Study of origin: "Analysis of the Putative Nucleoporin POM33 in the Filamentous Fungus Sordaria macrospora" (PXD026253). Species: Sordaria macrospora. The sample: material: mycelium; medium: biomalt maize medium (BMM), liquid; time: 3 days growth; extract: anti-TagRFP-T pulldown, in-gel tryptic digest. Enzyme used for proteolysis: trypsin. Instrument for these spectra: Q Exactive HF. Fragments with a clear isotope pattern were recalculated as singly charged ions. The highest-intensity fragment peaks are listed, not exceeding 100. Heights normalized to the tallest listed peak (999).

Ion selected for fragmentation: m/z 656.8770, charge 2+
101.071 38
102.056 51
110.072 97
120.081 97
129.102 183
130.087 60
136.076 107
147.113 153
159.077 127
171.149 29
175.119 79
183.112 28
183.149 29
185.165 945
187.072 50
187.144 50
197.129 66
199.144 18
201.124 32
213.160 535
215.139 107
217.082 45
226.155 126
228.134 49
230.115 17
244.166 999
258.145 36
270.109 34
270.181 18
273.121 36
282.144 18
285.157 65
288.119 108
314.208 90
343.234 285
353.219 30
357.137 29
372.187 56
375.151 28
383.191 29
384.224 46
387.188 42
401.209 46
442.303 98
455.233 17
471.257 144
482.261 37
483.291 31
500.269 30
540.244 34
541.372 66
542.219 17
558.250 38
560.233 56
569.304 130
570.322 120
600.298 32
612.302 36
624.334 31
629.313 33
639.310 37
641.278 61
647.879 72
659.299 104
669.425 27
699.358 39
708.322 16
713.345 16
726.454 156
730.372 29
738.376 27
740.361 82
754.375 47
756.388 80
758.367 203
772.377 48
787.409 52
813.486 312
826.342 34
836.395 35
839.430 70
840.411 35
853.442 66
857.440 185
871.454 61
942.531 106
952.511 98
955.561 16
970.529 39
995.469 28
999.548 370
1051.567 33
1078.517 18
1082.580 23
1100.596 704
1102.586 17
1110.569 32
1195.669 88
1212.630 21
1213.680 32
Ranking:
1. VLTGESGQVVVPK [confident]
Chemical formula: C58H101N15O19
Calculated monoisotopic mass: 1311.7398 Da
Mass error: -0.3 ppm
Backbone bonds with an ion: 12 of 12
Organism: Sordaria macrospora
Ion assignments: y2 = 244.17, a2 = 185.17, y11 = 1100.60, b2 = 213.16, y10 = 999.55, y8 = 813.49, y3 = 343.23, y1-H2O = 129.10, y7 = 726.45, y1 = 147.11, TG internal = 159.08, y2-H2O = 226.16, TGE internal = 288.12, LT internal = 215.14, y9 = 942.53, y4 = 442.30, b10-H2O = 952.51, b3 = 314.21, y12-H2O = 1195.67, precursor-H2O++ = 647.88, VP internal = 197.13, y5 = 541.37, b9-H2O = 853.44, GQV internal = 285.16, b9 = 871.45, y1-NH3 = 130.09, SGQV internal = 372.19, immonium E = 102.06, LT-CO internal = 187.14, GE internal = 187.07, QV internal = 228.13, b8 = 772.38, b8-H2O = 754.38, GQVV internal = 384.22, ES internal = 217.08, b10 = 970.53, immonium Q = 101.07, b5-H2O = 482.26, SGQ internal = 273.12, TGE-H2O internal = 270.11, y12 = 1213.68, b4-H2O = 353.22, b5 = 500.27, VV-CO internal = 171.15, TGES internal = 375.15, y6 = 669.43, y11-H2O = 1082.58, VV internal = 199.14